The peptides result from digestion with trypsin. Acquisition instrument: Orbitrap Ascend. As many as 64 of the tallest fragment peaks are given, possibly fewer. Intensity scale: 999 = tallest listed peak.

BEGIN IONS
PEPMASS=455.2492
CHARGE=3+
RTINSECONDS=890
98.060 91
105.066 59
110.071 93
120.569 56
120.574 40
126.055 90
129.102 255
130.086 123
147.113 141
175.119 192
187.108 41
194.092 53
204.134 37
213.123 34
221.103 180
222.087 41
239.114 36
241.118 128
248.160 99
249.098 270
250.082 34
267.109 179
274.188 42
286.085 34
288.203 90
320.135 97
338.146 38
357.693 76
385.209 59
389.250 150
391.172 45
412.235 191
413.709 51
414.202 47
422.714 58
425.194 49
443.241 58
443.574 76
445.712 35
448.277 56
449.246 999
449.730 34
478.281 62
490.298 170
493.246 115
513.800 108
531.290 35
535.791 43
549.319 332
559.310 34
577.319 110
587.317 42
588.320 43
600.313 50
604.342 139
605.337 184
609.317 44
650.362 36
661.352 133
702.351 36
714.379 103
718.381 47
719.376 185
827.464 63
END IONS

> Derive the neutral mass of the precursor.
Taking the proton mass 1.00728 off the m/z and then multiplying by 3 gives 1362.726 Da.

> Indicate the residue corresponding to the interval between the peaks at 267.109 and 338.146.
The gap amounts to 71.037; the matching residue is alanine (A) at residue mass 71.037.

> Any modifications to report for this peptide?
No modification to report.

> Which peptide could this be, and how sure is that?
EHAAKLHESITK
How sure: 0.99

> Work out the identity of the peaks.
y1: 147.113
y2: 248.160
y4: 448.277
y5: 577.319
y6: 714.379
y6++: 357.693
y7: 827.464
y8++: 478.281
y9++: 513.800
y10++: 549.319
y11+++: 412.235
b2: 267.109
b3: 338.146
b6: 650.362
b11++: 609.317
y1-H2O: 129.102
y1-NH3: 130.086
y5-H2O: 559.310
b2-H2O: 249.098
b3-H2O: 320.135
b4-H2O: 391.172
b7-H2O++: 385.209
b8-H2O++: 449.730
b9-H2O++: 493.246
b11-H2O++: 600.313
a2: 239.114
parent-H2O+++: 449.246
imm(H): 110.071